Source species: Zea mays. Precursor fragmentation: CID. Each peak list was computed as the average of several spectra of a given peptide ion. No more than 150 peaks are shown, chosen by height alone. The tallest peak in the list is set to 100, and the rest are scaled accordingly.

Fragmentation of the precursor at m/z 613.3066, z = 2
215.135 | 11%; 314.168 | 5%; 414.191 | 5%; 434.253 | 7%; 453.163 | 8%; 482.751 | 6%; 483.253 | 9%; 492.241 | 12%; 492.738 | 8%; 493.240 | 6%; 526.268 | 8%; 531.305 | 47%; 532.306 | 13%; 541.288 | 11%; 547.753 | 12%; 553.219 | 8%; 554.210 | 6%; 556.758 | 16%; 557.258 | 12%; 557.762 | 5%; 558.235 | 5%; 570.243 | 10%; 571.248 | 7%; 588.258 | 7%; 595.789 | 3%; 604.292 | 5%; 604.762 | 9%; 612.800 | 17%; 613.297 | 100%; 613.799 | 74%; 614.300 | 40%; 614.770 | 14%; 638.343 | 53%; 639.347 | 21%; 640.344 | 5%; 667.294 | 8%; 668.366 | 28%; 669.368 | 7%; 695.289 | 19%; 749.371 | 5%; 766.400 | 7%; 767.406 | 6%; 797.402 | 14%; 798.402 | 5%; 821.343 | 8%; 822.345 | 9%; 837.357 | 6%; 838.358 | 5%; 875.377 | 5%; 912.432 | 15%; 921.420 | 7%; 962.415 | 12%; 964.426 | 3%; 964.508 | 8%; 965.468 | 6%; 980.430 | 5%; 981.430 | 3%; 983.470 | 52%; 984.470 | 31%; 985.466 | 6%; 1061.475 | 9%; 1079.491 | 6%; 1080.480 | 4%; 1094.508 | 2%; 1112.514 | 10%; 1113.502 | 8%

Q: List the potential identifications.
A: LEADEHPSTVK
Estimated confidence: 99%

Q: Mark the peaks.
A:
215.135 a2
314.168 b3
434.253 y4
453.163 internal-ADEH
492.241 y9^2
492.738 y9^2 13C
493.240 y9^2 13C2
531.305 y5
532.306 y5 13C
547.753 y10-H2O^2
556.758 y10^2
557.258 y10^2 13C
557.762 y10^2 13C2
558.235 b5
604.292 prec-H2O^2
613.297 prec^2
613.799 prec^2 13C
614.300 prec^2 13C2
667.294 a6
668.366 y6
669.368 y6 13C
695.289 b6
797.402 y7
798.402 y7 13C
912.432 y8
962.415 b9-H2O
965.468 y9-H2O
980.430 b9
981.430 b9 13C
983.470 y9
984.470 y9 13C
985.466 y9 13C2
1061.475 b10-H2O
1079.491 b10
1080.480 b10 13C
1094.508 y10-H2O
1112.514 y10
1113.502 y10 13C

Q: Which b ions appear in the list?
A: b3, b5, b6, b9 and b10.

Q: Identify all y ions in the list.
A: y4, y5, y6, y7, y8, y9 and y10.